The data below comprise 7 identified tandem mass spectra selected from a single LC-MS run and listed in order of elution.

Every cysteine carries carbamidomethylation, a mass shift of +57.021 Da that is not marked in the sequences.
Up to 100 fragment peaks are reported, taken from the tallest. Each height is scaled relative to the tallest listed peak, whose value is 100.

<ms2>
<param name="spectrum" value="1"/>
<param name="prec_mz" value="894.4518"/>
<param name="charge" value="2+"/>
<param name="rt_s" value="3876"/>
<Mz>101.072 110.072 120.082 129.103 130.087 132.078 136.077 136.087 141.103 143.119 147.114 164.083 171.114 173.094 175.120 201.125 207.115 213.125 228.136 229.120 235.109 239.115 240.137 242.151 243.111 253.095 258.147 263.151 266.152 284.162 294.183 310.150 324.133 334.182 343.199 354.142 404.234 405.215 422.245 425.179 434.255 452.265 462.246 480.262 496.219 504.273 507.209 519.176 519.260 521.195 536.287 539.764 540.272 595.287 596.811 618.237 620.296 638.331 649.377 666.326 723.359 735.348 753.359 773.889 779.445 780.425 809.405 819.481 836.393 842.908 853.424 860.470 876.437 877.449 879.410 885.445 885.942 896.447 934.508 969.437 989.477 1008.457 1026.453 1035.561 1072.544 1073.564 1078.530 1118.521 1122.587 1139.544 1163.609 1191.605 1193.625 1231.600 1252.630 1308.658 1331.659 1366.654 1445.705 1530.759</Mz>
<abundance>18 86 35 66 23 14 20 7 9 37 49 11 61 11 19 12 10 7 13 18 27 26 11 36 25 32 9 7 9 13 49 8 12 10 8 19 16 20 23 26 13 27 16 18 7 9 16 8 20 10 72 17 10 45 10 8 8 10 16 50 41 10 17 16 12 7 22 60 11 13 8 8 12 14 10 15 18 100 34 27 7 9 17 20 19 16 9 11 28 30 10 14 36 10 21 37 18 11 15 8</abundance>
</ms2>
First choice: AVATHDASTN[Deamidated]GLINQFK, probability 99%
Precursor error: +2.3 ppm | Bond coverage: 15 of 16
Labelled peaks: {"immonium Q": 101.072, "immonium H": 110.072, "immonium F": 120.082, "y1-H2O": 129.103, "y1-NH3": 130.087, "a2": 143.119, "y1": 147.114, "b2": 171.114, "internal AT": 173.094, "internal IN": 228.136, "internal TH": 239.115, "b3": 242.151, "internal NQ": 243.111, "internal HD": 253.095, "y2": 294.183, "internal HDA": 324.133, "b4": 343.199, "internal THD": 354.142, "y3-H2O": 404.234, "y3-NH3": 405.215, "y3": 422.245, "internal ATHD": 425.179, "a5": 452.265, "b5-H2O": 462.246, "b5": 480.262, "y4-NH3": 519.260, "y4": 536.287, "b6": 595.287, "a7": 638.331, "y5": 649.377, "b7": 666.326, "y13^2+": 723.359, "b8-H2O": 735.348, "b8": 753.359, "y14^2+": 773.889, "y15^2+": 809.405, "y7": 819.481, "b9-H2O": 836.393, "prec-H2O^2+": 885.445, "prec-NH3^2+": 885.942, "y8": 934.508, "b10": 969.437, "b11-H2O": 1008.457, "b11": 1026.453, "y9": 1035.561, "y10": 1122.587, "b12": 1139.544, "y11": 1193.625, "b13": 1252.630, "y12": 1308.658, "b14": 1366.654, "y13": 1445.705}

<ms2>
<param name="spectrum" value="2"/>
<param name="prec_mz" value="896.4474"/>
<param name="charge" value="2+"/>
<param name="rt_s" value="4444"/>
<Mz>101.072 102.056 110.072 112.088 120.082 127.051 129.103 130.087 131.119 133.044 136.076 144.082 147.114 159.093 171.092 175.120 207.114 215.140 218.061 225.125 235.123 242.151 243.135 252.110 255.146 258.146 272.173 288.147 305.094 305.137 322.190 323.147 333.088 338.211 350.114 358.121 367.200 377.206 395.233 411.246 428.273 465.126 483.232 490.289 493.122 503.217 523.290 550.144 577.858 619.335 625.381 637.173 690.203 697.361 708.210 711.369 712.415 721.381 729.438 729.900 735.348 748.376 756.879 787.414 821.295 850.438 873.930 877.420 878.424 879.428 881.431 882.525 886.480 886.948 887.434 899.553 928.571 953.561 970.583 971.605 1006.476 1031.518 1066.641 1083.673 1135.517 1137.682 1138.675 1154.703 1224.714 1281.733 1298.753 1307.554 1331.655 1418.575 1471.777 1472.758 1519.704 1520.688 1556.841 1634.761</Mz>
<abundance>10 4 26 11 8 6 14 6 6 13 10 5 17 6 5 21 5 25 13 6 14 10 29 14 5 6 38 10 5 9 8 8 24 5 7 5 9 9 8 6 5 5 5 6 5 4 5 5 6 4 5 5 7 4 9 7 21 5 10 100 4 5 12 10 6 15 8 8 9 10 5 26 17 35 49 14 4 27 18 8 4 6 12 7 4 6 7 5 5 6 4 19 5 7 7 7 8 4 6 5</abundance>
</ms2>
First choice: CGDCGSALAGISTLRPR as its M+1 isotope, probability 90%
Bond coverage: 12 of 16
Labelled peaks: {"immonium R-NH3": 112.088, "a1": 133.044, "y1": 175.120, "internal TL": 215.140, "b2": 218.061, "internal LAG": 242.151, "y2-NH3": 255.146, "internal GIS": 258.146, "y2": 272.173, "a3": 305.094, "b3": 333.088, "y3-NH3": 411.246, "y3": 428.273, "a4": 465.126, "b4": 493.122, "b5": 550.144, "y11^2+": 577.858, "y5-NH3": 625.381, "b6": 637.173, "b7-H2O": 690.203, "b7": 708.210, "y6-NH3": 712.415, "y14-NH3^2+": 721.381, "y6": 729.438, "y14^2+": 729.900, "y15^2+": 787.414, "b8": 821.295, "y8-NH3": 882.525, "prec-NH3^2+": 887.434, "y8": 899.553, "y9-NH3": 953.561, "y9": 970.583, "y10-NH3": 1066.641, "y10": 1083.673, "y11-NH3": 1137.682, "y11": 1154.703, "y12-NH3": 1224.714, "y13-NH3": 1281.733, "y13": 1298.753, "b15": 1519.704}

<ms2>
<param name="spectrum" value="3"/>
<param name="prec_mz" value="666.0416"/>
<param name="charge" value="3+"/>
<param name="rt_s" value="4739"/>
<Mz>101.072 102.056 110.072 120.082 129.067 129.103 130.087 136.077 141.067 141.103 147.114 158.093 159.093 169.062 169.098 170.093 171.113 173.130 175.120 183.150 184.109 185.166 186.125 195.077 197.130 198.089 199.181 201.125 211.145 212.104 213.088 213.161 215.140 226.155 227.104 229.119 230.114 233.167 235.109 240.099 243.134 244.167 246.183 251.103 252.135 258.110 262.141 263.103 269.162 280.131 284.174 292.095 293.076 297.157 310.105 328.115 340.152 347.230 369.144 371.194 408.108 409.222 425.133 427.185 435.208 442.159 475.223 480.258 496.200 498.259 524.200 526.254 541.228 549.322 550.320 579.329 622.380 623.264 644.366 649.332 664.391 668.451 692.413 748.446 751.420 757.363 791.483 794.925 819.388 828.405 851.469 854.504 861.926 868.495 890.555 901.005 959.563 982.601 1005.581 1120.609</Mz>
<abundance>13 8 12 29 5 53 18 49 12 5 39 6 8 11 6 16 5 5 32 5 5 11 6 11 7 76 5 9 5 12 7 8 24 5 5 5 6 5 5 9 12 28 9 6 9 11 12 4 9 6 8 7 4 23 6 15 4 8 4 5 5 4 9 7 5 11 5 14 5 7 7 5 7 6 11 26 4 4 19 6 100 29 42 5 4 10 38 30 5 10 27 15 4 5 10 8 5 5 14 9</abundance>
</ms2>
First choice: IEQELGTEIKPIPATIDK as its M+1 isotope, probability 90%
Bond coverage: 8 of 17
Labelled peaks: {"immonium Q": 101.072, "immonium E": 102.056, "y1-H2O": 129.103, "y1-NH3": 130.087, "y1": 147.114, "a2": 215.140, "b2": 243.134, "y2": 262.141, "b3": 371.194, "y6": 644.366, "y14^2+": 748.446, "b14-H2O^2+": 751.420, "y8": 854.504, "y9": 982.601}

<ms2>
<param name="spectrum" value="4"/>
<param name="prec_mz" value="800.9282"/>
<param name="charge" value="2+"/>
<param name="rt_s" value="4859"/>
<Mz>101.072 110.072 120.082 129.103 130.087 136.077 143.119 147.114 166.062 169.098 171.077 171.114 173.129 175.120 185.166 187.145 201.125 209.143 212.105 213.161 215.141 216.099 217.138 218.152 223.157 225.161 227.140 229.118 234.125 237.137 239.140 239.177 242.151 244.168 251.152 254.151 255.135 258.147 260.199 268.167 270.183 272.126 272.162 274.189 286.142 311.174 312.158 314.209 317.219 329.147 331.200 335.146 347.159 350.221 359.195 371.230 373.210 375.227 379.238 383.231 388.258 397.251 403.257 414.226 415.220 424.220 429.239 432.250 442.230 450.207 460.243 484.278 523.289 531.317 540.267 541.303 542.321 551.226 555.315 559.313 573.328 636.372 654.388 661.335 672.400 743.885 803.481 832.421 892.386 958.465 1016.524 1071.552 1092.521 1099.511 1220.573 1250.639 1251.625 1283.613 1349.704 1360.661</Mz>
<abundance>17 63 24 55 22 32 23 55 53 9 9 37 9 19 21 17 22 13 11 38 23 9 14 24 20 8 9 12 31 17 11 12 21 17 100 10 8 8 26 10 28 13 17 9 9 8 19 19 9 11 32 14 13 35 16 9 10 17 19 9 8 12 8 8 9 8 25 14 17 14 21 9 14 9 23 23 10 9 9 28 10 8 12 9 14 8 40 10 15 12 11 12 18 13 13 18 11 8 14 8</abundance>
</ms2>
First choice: IHVTQEDFELAVAK as its M+1 isotope, probability 99%
Bond coverage: 8 of 13
Labelled peaks: {"immonium Q": 101.072, "immonium H": 110.072, "immonium F": 120.082, "y1-H2O": 129.103, "y1-NH3": 130.087, "y1": 147.114, "y2-NH3": 201.125, "y2": 218.152, "a2": 223.157, "internal AVA": 242.151, "b2": 251.152, "y3": 317.219, "b3": 350.221, "y4-NH3": 371.230, "y4": 388.258, "y13^2+": 743.885, "b9": 1099.511, "y11": 1250.639, "y12": 1349.704}

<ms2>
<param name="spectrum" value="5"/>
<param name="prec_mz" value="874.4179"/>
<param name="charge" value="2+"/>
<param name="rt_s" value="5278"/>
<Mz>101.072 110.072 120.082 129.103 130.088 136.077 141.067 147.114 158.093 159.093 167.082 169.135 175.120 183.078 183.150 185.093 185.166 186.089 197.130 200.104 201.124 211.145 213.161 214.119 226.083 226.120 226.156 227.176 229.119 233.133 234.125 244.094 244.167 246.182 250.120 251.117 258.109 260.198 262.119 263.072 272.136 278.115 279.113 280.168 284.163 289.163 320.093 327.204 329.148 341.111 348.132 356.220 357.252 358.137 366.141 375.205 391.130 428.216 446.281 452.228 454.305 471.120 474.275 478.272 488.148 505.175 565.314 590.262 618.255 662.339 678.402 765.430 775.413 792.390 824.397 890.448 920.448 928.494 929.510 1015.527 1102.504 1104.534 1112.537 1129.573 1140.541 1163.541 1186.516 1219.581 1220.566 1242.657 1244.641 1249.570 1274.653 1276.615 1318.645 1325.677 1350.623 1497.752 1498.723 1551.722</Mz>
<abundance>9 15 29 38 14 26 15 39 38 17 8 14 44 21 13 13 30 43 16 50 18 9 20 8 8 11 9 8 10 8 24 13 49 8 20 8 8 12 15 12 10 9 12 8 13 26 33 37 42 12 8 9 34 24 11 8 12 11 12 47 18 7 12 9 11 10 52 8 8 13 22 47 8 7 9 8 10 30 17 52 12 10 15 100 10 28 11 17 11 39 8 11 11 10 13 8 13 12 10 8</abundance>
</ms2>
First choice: NAGDM[Oxidation]INSYSILYNR as its M+1 isotope, probability 99%
Bond coverage: 12 of 14
Labelled peaks: {"immonium Y": 136.077, "a2": 158.093, "y1": 175.120, "b2": 186.089, "b3-NH3": 226.083, "internal AGD": 244.094, "y2-NH3": 272.136, "y2": 289.163, "internal GDM[Oxidation]": 320.093, "b4-NH3": 341.111, "b4": 358.137, "internal AGDM[Oxidation]": 391.130, "y3": 452.228, "b5-NH3": 488.148, "b5": 505.175, "y4": 565.314, "a6": 590.262, "b6": 618.255, "y5": 678.402, "y6": 765.430, "y7": 928.494, "y8": 1015.527, "y9-NH3": 1112.537, "y9": 1129.573, "y10": 1242.657, "y13-CH4SO": 1497.752}

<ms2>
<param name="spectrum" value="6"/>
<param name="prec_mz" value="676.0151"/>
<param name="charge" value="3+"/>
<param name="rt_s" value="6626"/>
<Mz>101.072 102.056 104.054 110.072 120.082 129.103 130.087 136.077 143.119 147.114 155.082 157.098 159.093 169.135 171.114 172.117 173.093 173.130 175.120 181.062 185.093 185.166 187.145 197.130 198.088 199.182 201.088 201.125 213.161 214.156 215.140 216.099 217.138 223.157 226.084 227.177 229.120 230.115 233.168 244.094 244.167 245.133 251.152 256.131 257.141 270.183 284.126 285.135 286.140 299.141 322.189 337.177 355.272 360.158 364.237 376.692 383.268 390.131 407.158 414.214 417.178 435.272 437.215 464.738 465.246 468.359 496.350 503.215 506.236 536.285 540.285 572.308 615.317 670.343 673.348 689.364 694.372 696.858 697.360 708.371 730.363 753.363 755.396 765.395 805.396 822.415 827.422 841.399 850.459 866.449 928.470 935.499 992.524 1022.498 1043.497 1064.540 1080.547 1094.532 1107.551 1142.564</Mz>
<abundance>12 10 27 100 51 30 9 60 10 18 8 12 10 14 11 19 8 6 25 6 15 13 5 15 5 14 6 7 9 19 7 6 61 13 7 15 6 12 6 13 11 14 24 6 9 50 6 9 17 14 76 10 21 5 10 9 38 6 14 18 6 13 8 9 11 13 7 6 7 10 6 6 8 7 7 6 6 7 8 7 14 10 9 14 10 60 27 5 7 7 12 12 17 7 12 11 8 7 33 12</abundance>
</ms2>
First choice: QDYLLHLVDTPGHVDFR as its M+1 isotope, probability 99%
Bond coverage: 13 of 16
Labelled peaks: {"a1": 101.072, "immonium H": 110.072, "immonium F": 120.082, "immonium Y": 136.077, "y1": 175.120, "a2": 216.099, "b2-H2O": 226.084, "b2": 244.094, "internal TPG": 256.131, "y2": 322.189, "y5^2+": 337.177, "internal LLH": 364.237, "b6-H2O^2+": 376.692, "b3-NH3": 390.131, "b3": 407.158, "y7^2+": 414.214, "y3": 437.215, "y8^2+": 464.738, "internal HLVD": 465.246, "b4-NH3": 503.215, "internal PGHVD": 506.236, "y4": 536.285, "b9-H2O^2+": 540.285, "b5-H2O": 615.317, "y5": 673.348, "y12^2+": 696.858, "y12^2+ M+1": 697.360, "y6": 730.363, "b6-NH3": 753.363, "y7": 827.422, "b7-NH3": 866.449, "y8": 928.470, "y9": 1043.497, "b9-NH3": 1080.547, "y10": 1142.564}

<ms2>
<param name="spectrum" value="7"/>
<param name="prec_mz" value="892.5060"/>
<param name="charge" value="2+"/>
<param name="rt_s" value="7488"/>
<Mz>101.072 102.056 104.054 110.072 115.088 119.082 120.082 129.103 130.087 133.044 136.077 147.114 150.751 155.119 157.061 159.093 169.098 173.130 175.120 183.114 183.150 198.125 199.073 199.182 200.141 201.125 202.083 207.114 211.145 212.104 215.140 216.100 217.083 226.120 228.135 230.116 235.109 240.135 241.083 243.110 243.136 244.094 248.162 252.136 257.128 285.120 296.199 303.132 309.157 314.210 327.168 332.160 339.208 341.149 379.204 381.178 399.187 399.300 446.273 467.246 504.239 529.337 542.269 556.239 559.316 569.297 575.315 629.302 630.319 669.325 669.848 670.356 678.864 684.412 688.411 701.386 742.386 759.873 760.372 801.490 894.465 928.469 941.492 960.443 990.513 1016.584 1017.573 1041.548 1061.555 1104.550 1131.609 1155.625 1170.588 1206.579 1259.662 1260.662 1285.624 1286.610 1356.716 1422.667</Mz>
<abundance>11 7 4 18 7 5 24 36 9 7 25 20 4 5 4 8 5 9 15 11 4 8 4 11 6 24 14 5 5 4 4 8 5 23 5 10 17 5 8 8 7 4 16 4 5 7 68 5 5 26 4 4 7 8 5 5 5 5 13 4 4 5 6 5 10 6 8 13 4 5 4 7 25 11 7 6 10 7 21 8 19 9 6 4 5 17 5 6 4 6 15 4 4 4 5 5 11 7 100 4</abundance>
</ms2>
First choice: LSIIPQDSQLLEGTIR as its M+1 isotope, probability 99%
Bond coverage: 11 of 15
Labelled peaks: {"immonium Q": 101.072, "immonium E": 102.056, "a2": 173.130, "y1": 175.120, "b2-H2O": 183.114, "b2": 201.125, "b3-H2O": 296.199, "b3": 314.210, "internal IPQ": 339.208, "internal PQD": 341.149, "y4": 446.273, "internal PQDSQ": 556.239, "y5": 575.315, "internal PQDSQL": 669.325, "y12-H2O^2+": 669.848, "y12-NH3^2+": 670.356, "y12^2+": 678.864, "y6": 688.411, "y7": 801.490, "y9": 1016.584, "y10": 1131.609, "y11": 1259.662, "y11 M+1": 1260.662, "y12": 1356.716}

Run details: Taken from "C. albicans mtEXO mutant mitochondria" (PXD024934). Sampled organism(s): Candida albicans. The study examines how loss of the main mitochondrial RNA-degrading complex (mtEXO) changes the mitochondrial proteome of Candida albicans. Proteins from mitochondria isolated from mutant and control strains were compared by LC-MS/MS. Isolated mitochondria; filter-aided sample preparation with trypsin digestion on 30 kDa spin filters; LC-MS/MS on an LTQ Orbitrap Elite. The enzyme used for digestion was trypsin. Instrument: LTQ Orbitrap Elite, HCD.